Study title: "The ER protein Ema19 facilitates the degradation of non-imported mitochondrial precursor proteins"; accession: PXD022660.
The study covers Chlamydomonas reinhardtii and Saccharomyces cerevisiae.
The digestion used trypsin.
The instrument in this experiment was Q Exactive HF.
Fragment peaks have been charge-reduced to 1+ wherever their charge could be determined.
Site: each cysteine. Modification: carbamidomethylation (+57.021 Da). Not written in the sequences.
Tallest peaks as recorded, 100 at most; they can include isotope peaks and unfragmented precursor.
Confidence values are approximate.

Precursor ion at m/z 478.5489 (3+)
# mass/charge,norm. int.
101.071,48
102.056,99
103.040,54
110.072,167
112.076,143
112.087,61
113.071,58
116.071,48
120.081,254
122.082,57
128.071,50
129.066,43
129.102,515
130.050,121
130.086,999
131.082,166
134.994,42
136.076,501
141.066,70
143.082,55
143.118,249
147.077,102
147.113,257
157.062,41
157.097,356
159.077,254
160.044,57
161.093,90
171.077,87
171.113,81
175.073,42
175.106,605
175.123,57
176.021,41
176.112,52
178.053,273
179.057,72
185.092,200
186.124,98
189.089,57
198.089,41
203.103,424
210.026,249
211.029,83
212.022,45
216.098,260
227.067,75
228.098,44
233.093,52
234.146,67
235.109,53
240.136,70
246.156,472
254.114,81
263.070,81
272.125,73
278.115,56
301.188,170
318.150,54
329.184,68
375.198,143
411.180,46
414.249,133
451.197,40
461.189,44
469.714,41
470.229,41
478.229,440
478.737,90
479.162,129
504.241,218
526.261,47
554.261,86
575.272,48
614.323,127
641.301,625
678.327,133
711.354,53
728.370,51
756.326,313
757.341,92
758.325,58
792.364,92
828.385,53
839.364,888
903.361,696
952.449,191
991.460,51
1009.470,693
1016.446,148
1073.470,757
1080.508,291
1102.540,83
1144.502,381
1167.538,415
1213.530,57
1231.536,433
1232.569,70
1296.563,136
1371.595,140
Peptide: DQQAAAGNSSQDNK
Posterior probability: 90%
Also possible: n/a
Modifications: none; Calculated monoisotopic mass: 1432.6179 Da; Mass error: +4.9 ppm; Protein: Deadenylation-dependent mRNA-decapping factor PAT1 (PAT1, P25644); Organism: Saccharomyces cerevisiae; Measured neutral mass: 1432.625 Da; Residues the ladder does not order: D1-A4, A5-N8, Q11-D12
Peak identities:
ion	m/z
y1	147.11
y2++	131.08
y4	504.24
y10	991.46
b8	756.33
y1-H2O	129.10
y1-NH3	130.09
b2-NH3	227.07
a2	216.10
Q immonium	101.07